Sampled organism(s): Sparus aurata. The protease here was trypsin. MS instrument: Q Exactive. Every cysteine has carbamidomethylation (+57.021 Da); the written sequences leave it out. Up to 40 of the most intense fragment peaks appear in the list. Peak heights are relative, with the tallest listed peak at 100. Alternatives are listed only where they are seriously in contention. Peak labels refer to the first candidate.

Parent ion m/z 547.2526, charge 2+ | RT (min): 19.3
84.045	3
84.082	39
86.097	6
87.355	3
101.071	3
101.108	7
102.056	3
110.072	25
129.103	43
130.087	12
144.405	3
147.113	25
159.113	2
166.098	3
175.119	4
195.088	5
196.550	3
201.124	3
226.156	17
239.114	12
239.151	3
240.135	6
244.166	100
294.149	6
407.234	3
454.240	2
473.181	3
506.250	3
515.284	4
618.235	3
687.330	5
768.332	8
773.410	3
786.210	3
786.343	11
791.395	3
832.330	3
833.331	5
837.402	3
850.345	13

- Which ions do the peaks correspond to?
  Imm-K-NH3 at 84.082, Imm-K at 101.108, Imm-H at 110.072, y1-H2O at 129.103, y1-NH3 at 130.087, y1 at 147.113, y2-H2O at 226.156, b2 at 239.114, y2 at 244.166, b4 at 473.181, b5-H2O at 618.235, b7-CH4SO at 786.343, y7-CH4SO at 791.395, b7-H2O at 832.330, b7 at 850.345

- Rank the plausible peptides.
  * HTM[Oxidation]SYVDPK [98%]

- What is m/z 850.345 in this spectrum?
  m/z 850.345 = b7; the first 7 residues (HTMSYVD), charge 1+.

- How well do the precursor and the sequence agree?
  With a calculated m/z of 547.2528, the error comes to -0.3 ppm.

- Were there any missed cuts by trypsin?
  There are none.